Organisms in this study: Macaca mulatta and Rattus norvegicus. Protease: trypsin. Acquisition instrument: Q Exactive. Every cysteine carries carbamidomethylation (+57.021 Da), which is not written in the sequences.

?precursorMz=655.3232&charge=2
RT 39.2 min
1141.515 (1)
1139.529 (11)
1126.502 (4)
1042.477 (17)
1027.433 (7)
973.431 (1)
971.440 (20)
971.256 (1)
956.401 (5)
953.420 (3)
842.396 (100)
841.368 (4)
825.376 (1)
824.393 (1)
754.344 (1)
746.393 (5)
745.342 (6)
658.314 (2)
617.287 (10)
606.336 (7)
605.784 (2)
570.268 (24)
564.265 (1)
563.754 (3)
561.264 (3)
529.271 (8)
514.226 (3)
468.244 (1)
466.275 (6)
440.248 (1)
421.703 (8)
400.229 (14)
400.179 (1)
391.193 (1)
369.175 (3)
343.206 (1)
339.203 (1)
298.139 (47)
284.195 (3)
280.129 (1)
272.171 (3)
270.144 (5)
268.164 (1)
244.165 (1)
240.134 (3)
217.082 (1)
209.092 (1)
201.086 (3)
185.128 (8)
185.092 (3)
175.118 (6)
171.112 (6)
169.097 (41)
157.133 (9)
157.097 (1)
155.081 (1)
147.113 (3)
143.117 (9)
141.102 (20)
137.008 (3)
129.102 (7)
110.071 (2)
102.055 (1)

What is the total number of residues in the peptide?
13 amino acid residues.

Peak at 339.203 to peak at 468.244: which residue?
It works out to 129.041, which fits glutamine (Q) with deamidation (residue mass 129.043).

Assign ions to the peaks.
175.118 y1
343.206 y3
400.229 y4
529.271 y5
658.314 y6
745.342 y7
842.396 y8
421.703 y8^2
971.440 y9
1042.477 y10
1139.529 y11
570.268 y11^2
605.784 y12^2
171.112 b2
268.164 b3
339.203 b4
468.244 b5
824.393 y8-H2O
825.376 y8-NH3
953.420 y9-H2O
561.264 y11-H2O^2
143.117 a2
440.248 a5
141.102 internal-AP-CO
155.081 internal-GP
157.097 internal-PS-CO
169.097 internal-AP
185.092 internal-PS
201.086 internal-AQ(+0.98)
217.082 internal-SE
240.134 internal-APA
298.139 internal-PAQ(+0.98)
369.175 internal-APAQ(+0.98)
102.055 imm(E)

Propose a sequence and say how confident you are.
VAPAQ(+0.98)PSEEGPAR 99%